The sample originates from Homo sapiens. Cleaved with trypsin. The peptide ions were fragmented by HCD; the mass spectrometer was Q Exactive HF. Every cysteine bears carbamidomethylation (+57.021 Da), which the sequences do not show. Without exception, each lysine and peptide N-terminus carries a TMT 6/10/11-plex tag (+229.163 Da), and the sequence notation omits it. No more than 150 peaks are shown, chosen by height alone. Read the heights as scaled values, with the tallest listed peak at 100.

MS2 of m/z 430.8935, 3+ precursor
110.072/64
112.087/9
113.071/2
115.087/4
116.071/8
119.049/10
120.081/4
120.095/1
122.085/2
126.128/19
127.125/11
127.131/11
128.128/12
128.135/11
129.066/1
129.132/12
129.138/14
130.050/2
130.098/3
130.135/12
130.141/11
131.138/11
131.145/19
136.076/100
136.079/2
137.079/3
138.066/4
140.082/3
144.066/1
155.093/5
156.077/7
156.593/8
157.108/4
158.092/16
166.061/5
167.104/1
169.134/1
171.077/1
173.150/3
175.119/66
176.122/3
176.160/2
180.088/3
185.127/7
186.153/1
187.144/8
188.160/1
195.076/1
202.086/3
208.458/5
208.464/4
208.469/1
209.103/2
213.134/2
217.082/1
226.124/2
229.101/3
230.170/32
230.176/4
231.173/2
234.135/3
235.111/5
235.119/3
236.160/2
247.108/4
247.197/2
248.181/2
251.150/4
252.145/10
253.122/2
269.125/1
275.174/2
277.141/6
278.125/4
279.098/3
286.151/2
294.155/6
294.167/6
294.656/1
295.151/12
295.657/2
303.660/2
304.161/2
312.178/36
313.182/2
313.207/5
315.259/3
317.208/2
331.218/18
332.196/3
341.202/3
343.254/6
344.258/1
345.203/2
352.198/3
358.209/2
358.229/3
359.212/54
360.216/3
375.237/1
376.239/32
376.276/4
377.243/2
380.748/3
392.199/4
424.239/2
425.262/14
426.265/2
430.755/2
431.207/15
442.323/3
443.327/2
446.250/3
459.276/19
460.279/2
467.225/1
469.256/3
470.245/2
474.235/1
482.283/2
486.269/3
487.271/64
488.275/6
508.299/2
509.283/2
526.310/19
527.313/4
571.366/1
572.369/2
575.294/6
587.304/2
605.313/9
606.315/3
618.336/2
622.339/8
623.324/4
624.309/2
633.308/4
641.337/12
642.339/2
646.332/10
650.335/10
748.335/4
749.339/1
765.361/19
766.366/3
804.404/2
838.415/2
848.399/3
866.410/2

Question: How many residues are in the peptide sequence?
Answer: Peptide length = 8 residues.

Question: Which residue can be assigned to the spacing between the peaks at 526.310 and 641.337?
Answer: Difference 115.027, in line with aspartate (D) (residue mass 115.027).

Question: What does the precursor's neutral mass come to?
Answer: 1289.659 Da; that is (m/z − 1.00728) times 3.

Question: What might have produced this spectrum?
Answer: EQYDTIHR
Certainty: very high, 99%

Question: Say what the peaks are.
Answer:
m/z 136.076: Y immonium
m/z 175.119: y1
m/z 110.072: H immonium
m/z 487.271: b2
m/z 359.212: b1
m/z 312.178: y2
m/z 230.170: cleaved tag
m/z 526.310: y4
m/z 459.276: a2
m/z 131.145: reporter
m/z 765.361: b4
m/z 126.128: reporter
m/z 331.218: a1
m/z 158.092: y1-NH3
m/z 129.138: reporter
m/z 425.262: y3
m/z 295.151: y2-NH3
m/z 641.337: y5
m/z 128.128: reporter
m/z 130.135: reporter
m/z 129.132: reporter
m/z 130.141: reporter
m/z 127.125: reporter
m/z 131.138: reporter
m/z 127.131: reporter
m/z 128.135: reporter
m/z 650.335: b3
m/z 112.087: R-NH3 immonium
m/z 622.339: a3
m/z 156.593: y2^2+
m/z 488.275: b2 13C
m/z 294.167: y2-H2O
m/z 623.324: y5-H2O
m/z 251.150: internal IH
m/z 748.335: b4-NH3
m/z 633.308: b3-NH3
m/z 527.313: y4 13C
m/z 157.108: y1-H2O
m/z 137.079: Y immonium 13C
m/z 469.256: b2-H2O
m/z 279.098: internal YD
m/z 766.366: b4 13C
m/z 360.216: b1 13C
m/z 176.122: y1 13C
m/z 352.198: internal TIH
m/z 848.399: b5-H2O
m/z 642.339: y5 13C
m/z 470.245: b2-NH3
m/z 509.283: y4-NH3
m/z 460.279: a2 13C
m/z 313.182: y2 13C
m/z 866.410: b5
m/z 426.265: y3 13C
m/z 804.404: y6
m/z 624.309: y5-NH3
m/z 231.173: cleaved tag 13C
m/z 508.299: y4-H2O
m/z 213.134: y3^2+
m/z 838.415: a5
m/z 217.082: internal DT
m/z 749.339: b4-NH3 13C
m/z 467.225: internal DTIH

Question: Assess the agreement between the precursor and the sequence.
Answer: From the calculated m/z, 430.8928, an error of +1.5 ppm follows.

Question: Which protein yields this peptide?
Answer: Pre-mRNA-splicing factor CWC22 homolog (CWC22, Q9HCG8), residues 531 to 538.